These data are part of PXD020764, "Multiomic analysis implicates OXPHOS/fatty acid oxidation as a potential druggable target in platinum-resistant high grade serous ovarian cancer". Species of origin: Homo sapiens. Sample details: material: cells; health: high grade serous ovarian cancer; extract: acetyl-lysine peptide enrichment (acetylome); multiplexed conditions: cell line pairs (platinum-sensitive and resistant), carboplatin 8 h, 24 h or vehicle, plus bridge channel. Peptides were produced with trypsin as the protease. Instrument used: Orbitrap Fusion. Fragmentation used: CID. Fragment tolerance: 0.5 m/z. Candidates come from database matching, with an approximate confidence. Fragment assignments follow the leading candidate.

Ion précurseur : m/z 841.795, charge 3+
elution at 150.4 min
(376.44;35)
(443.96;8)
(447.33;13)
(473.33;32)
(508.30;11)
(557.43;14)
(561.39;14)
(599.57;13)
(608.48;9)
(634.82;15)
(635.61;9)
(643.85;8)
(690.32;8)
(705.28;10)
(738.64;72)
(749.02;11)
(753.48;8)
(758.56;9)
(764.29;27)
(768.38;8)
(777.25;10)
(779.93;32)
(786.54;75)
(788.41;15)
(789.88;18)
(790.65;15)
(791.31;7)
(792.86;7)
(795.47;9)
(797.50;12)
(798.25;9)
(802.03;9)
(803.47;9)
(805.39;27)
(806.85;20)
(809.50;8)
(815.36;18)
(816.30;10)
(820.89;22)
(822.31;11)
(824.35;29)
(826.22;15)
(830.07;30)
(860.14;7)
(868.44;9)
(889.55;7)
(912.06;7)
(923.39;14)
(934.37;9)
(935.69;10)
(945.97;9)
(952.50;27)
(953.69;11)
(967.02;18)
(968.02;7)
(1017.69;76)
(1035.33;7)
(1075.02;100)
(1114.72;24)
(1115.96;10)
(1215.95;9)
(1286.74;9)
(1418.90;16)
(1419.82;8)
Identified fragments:
1075.02,b17^2
786.54,b12^2
376.44,y1
805.39,y5
952.50,y6
1114.72,b8
788.41,y5-NH3
561.39,y3
557.43,b3
447.33,y2
599.57,b9-H2O^2
953.69,y6 13C
705.28,y10^2
935.69,y14^2
608.48,b9^2
1286.74,b10
868.44,b6
690.32,y4
753.48,b5
643.85,b10^2
860.14,b13^2
Candidate: (+229.16)-ITLPVDFVTADK(+42.01)FDENAK(+229.16) [99%]
Modifications: a TMT 6/10/11-plex tag on the N-terminus, acetylation on K12 and a TMT 6/10/11-plex tag on K18; Elemental formula: C110[13C]8H185N23[15N]2O35; Monoisotopic mass: 2522.3674 Da; Cleavages seen: 13 of 17; Protein match: Phosphoglycerate kinase 1 (PGK1, P00558); Protein positions: 280-297; Measured neutral mass: 2522.363 Da